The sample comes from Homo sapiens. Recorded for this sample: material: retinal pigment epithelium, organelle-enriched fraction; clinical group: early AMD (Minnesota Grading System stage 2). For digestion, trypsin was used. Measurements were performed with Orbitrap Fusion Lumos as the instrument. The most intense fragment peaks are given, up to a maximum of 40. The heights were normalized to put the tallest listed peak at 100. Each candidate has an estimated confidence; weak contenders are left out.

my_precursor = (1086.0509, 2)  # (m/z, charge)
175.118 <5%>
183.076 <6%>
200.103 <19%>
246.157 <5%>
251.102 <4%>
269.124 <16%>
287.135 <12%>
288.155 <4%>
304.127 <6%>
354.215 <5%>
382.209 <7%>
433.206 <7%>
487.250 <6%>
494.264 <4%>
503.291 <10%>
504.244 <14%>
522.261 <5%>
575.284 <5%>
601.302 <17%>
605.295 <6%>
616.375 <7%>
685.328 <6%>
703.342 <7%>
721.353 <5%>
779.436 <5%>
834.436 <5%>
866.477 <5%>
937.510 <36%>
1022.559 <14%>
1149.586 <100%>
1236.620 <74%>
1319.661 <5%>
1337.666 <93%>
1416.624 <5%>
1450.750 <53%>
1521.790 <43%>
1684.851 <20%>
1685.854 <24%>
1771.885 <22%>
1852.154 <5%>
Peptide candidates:
1. AQSLSYALTSPDASYLGSIAR (very strong)
Chemical formula: C95H151N25O33
Monoisotopic mass: 2170.0906 Da
Mass error: -1.5 ppm
Intensity explained: 86%
Backbone bonds with an ion: 16 of 20
Protein: Choline/ethanolamine transporter FLVCR2 (FLVCR2, Q9UPI3)
Location: 283-303
Protein's organism: Homo sapiens
Precursor neutral mass: 2170.087 Da
Fragment assignments: 1149.586 [y11]; 1337.666 [y13]; 1236.620 [y12]; 1450.750 [y14]; 1521.790 [y15]; 937.510 [y9]; 1685.854 [y16 M+1]; 1771.885 [y17]; 1684.851 [y16]; 200.103 [b2]; 269.124 [b3-H2O]; 287.135 [b3]; 503.291 [y5]; 382.209 [b4-H2O]; 703.342 [b7-H2O]; 616.375 [y6]; 183.076 [b2-NH3]; 487.250 [b5]; 1319.661 [y13-H2O]; 866.477 [y8]; 834.436 [b8]; 779.436 [y7]; 721.353 [b7]; 246.157 [y2]; 175.118 [y1]; 251.102 [internal SY]; 288.155 [internal SLS]